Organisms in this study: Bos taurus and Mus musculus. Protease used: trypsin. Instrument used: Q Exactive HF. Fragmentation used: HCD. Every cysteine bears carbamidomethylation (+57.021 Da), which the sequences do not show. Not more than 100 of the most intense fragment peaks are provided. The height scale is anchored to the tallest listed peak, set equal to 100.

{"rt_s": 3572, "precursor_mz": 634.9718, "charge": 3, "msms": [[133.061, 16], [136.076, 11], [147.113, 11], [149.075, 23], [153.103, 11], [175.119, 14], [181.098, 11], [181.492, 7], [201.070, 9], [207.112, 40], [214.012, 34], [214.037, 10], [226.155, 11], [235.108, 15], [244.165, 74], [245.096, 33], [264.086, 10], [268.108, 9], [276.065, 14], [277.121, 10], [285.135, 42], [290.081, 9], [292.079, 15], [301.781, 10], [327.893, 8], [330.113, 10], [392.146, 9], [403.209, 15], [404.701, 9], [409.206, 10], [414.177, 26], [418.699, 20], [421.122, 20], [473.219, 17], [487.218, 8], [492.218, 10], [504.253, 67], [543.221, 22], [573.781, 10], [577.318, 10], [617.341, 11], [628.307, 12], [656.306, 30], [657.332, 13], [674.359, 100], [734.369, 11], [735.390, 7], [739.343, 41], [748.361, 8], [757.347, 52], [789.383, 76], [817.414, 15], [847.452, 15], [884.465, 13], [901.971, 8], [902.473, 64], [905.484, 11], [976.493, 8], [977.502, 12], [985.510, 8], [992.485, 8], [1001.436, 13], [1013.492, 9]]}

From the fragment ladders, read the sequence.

Precursor neutral mass is 1901.894 Da (m/z 634.9718, charge state 3+).

Beginning at water plus a proton (19.018), read the y ions from the C-terminus:
y1 175.119: +156.101 = R
y3 403.209: +228.090 = a gap that may be M + P, or N + N (this step gives no order)
y4 504.253: +101.044 = T
y5 617.341: +113.088 = L/I
y6 674.359: +57.018 = G
y7 789.383: +115.024 = D
y8 902.473: +113.090 = L/I
Between the last y ion and the whole peptide (MH+): 1000.43 = an unassigned stretch

Here is the b series, read from the N-terminus and starting from a proton (1.007):
b2 285.135: +284.128 = a gap that may be F + H (this step gives no order)
b3 414.177: +129.042 = E
b4 543.221: +129.044 = E
b5 656.306: +113.085 = L/I
b6 757.347: +101.041 = T
b8 1001.436: +244.089 = a gap that may be D + E, or M(+15.99) + P (this step gives no order)

These steps get as far as [284.128 Da]EELT[244.089 Da]LDGLT[228.090 Da]R, leaving the gaps open. Read L as L or I.

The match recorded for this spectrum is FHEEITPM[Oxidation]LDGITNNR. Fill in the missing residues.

- FH: calculated 284.127, observed 284.128
- PM[Oxidation]: calculated 244.088, observed 244.089
- NN: calculated 228.086, observed 228.090
Total: 1901.894 Da calculated, 1901.894 Da from the precursor.

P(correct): 99%
Labelled peaks: y1 175.119, y3 403.209, y4 504.253, y5 617.341, y6 674.359, y7 789.383, y8 902.473, y10^2 573.781, b2 285.135, b3 414.177, b4 543.221, b5 656.306, b6 757.347, b8 1001.436, y4-NH3 487.218, y6-NH3 657.332, y8-H2O 884.465, y9-CH4SO 985.510, b6-H2O 739.343, b7-H2O^2 418.699, b8-H2O^2 492.218, a5 628.307, internal PM[Oxidation] 245.096